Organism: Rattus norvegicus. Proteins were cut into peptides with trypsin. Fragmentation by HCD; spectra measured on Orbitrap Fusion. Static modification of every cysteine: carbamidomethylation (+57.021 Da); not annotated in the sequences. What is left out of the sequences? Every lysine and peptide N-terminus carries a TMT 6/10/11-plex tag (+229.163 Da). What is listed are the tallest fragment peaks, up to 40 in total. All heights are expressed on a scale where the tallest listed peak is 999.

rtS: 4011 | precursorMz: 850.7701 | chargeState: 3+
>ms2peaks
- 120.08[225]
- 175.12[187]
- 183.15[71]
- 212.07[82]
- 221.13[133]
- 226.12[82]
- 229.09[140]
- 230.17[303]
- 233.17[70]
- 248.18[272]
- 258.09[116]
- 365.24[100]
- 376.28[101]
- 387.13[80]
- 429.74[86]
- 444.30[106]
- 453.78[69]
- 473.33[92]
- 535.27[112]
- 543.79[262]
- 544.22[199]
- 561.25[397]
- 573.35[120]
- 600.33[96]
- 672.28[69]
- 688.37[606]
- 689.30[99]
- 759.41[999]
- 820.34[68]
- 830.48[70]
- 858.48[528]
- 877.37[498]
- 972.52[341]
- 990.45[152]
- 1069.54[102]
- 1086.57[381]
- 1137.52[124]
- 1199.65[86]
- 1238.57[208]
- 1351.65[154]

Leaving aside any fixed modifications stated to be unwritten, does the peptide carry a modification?
None to report.

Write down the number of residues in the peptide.
It contains 20 residues.

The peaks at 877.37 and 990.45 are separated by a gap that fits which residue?
The observed gap, 113.08, agrees with the residue mass of leucine or isoleucine (L/I), 113.08.

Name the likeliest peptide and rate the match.
TLEDAVNNIITFLGMQPCER 99%

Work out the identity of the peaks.
imm. F at 120.08, y1 at 175.12, int. QP at 226.12, int. NN at 229.09, whole tag at 230.17, int. PC at 258.09, int. PCE at 387.13, b2 at 444.30, y4-NH3 at 544.22, y4 at 561.25, b3 at 573.35, y5-NH3 at 672.28, b4 at 688.37, y5 at 689.30, b5 at 759.41, y6 at 820.34, a6 at 830.48, b6 at 858.48, y7 at 877.37, b7 at 972.52, y8 at 990.45, b8-NH3 at 1069.54, b8 at 1086.57, y9 at 1137.52, b9 at 1199.65, y10 at 1238.57, y11 at 1351.65

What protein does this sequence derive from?
Coatomer subunit gamma (Copg2, A0ABK0L4I3), residues 808 to 827.